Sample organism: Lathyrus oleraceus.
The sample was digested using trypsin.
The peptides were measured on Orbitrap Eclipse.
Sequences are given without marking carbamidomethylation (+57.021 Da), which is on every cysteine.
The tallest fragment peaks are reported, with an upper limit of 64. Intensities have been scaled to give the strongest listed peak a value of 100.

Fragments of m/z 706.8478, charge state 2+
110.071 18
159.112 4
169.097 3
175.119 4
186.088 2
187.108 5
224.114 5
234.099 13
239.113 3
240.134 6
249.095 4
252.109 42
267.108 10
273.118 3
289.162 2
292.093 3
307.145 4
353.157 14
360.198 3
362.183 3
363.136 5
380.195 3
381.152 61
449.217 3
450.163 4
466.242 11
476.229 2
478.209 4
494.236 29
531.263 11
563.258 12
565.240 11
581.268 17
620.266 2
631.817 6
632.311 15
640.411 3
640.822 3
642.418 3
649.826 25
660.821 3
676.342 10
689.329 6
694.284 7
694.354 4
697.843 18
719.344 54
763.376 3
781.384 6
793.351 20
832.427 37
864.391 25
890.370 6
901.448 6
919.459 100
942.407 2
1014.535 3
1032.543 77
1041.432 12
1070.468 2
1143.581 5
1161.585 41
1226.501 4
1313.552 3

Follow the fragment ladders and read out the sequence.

Precursor m/z = 706.8478, charge = 2+, neutral mass = 1411.681 Da.

y series, read from the C-terminus, starting from water plus a proton (19.018):
y1 175.119: +156.101 = R
y? 289.162: +114.043 = possibly N, or G + G
y? 360.198: +71.036 = A
y? 531.263: +171.065 = possibly G + N (order not shown)
y? 632.311: +101.048 = T
y? 719.344: +87.033 = S
y? 832.427: +113.083 = L/I
y? 919.459: +87.032 = S
y? 1032.543: +113.084 = L/I
y? 1161.585: +129.042 = E
Intact peptide (MH+) less the final y ion: 251.10 = possibly H + N (order not shown)

We read the b series from the N-terminus, starting from a proton (1.007):
b? 252.109: +251.102 = possibly H + N (order not shown)
b? 381.152: +129.043 = E
b? 494.236: +113.084 = L/I
b? 581.268: +87.032 = S
b? 694.354: +113.086 = L/I
b? 781.384: +87.030 = S

These steps get as far as [gap 251.102]ELSLST[gap 171.065]A[gap 114.043]R, leaving the gaps open. L stands for leucine or isoleucine, which have the same mass.

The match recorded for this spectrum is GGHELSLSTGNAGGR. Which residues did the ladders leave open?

The gap of 251.102 is GGH, calculated 251.102.
The gap of 171.065 is GN, calculated 171.064.
The gap of 114.043 is GG, calculated 114.043.
The peptide's calculated mass is 1411.680 Da.

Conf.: 99%
Peak identities:
  110.071 imm. H
  175.119 y1
  186.088 internal-NA
  224.114 a3
  234.099 b3-H2O
  239.113 internal-HE-CO
  252.109 b3
  267.108 internal-HE
  273.118 internal-TGN
  289.162 y3
  353.157 a4
  360.198 y4
  362.183 internal-HEL-H2O
  380.195 internal-HEL
  381.152 b4
  466.242 a5
  476.229 b5-H2O
  494.236 b5
  531.263 y6
  563.258 b6-H2O
  581.268 b6
  632.311 y7
  640.822 y13-H2O^2
  649.826 y13^2
  676.342 b7-H2O
  694.354 b7
  697.843 prec-H2O^2
  719.344 y8
  763.376 b8-H2O
  781.384 b8
  832.427 y9
  901.448 y10-H2O
  919.459 y10
  1014.535 y11-H2O
  1032.543 y11
  1143.581 y12-H2O
  1161.585 y12